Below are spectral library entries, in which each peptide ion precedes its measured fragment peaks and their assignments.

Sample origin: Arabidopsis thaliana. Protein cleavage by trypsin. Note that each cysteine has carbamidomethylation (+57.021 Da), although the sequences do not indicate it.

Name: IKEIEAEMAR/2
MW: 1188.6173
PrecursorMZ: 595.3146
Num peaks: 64
84.081 26 K-NH3 immonium
85.011 9
86.097 45 L/I immonium
91.058 6
92.017 20
97.733 5
110.071 8
115.022 5
120.081 6
129.102 100
130.086 6
136.075 8
147.112 14
157.134 8
160.042 15
167.019 54
173.128 5
175.119 10 y1
176.019 10
178.053 65
185.129 5
185.165 46
194.030 5
210.025 57
212.022 5
212.041 9
213.159 28
234.023 5
239.095 7
240.134 5
242.186 10 b2
262.057 7
262.139 5
284.197 20
285.008 5
321.176 6
355.070 12
356.069 7
357.067 17
371.229 9 b3
382.081 10
383.931 17
400.091 58
433.972 5
461.020 4
488.766 10
513.063 11
531.239 5
538.299 5
538.771 17 y9 2+
546.287 6
562.810 8
564.296 7
577.279 11 y5
586.281 7
679.331 10
680.325 5
706.319 13 y6
792.409 17
819.401 21 y7
905.490 7
930.426 5 y8-H2O
948.443 47 y8
976.531 22
Estimated probability: 0.99